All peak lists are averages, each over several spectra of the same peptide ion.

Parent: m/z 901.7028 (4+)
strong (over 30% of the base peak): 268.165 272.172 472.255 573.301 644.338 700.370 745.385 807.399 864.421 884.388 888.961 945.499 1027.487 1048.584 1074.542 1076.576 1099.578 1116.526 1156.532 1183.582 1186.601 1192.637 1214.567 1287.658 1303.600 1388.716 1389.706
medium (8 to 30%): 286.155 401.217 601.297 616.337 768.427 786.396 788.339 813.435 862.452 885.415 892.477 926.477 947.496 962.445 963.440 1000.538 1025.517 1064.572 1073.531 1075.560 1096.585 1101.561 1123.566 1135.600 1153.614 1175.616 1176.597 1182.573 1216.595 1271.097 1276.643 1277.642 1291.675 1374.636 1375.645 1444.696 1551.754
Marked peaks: b8 (864.421); y9 (1099.578); y11++ (644.338); y12 13C (1389.706); y12 (1388.716); y10 (1186.601); y19-H2O++ (1074.542); y11 (1287.658); y21++ (1176.597); y6 (768.427); b12-H2O (1291.675); y13 (1551.754)
Interpretation: GWSEAYGLFLKGESDLVLSYTTSPAYHILEEK
ID confidence: fairly confident
Molecular formula: C167H247N37O52; Calculated mass: 3602.7821 Da; Matched intensity: 23%; Bonds covered: 8 of 31; Source protein: Thiamine-binding periplasmic protein (thiB, P31550); Position in protein: 196-227; Taxon: Escherichia coli; Stretches of unproven order: G1-L8, F9-K11, G12-S19, P24-Y26, H27-K32

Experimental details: The sample was sourced from Escherichia coli. Fragmentation type: HCD.